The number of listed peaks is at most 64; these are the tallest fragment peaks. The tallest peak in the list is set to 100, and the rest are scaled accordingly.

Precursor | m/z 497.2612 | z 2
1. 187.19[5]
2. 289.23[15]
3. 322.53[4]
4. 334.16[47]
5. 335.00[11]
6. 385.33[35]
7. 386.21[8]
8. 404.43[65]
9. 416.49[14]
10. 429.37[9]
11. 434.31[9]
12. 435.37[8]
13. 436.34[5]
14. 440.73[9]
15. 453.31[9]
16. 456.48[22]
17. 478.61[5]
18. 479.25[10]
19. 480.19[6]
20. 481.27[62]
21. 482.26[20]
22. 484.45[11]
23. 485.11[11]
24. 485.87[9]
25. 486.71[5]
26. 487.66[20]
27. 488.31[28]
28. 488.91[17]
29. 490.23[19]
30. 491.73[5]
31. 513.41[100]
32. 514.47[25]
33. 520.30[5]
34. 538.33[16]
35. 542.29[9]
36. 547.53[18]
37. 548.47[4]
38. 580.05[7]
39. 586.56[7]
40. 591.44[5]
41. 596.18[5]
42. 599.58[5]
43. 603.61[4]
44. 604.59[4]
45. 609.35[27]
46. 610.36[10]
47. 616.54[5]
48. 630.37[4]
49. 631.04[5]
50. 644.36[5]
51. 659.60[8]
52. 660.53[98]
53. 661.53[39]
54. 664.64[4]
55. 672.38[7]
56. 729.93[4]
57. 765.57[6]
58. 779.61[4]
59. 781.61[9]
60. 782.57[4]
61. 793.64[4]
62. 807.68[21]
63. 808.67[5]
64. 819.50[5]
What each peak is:
187.19: b2
334.16: b3
385.33: y3
386.21: y3 M+1
404.43: y7++
453.31: a4
456.48: y4
481.27: b4
482.26: b4 M+1
488.31: precursor-H2O++
513.41: y5
514.47: y5 M+1
520.30: b5-H2O
538.33: b5
591.44: b6-H2O
609.35: b6
610.36: b6 M+1
660.53: y6
661.53: y6 M+1
807.68: y7
808.67: y7 M+1
819.50: b8
Assignment: DAFFGAPIR
Est. probability: 99%
Alternative assignments: none
Chemical formula: C47H68N12O12 | Theoretical neutral mass: 992.5080 Da | Precursor error: -0.1 ppm | Cleavages seen: 6 of 8 | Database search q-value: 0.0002 | Measured neutral mass: 992.508 Da | Residues whose order the peaks leave open: D1-A2, P7-I8

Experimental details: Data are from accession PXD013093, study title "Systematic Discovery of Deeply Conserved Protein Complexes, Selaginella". Source species: Selaginella moellendorffii. Protein cleavage by trypsin. The instrument was Orbitrap Fusion Lumos. Low-resolution MS/MS; allow 0.5 m/z on fragment masses.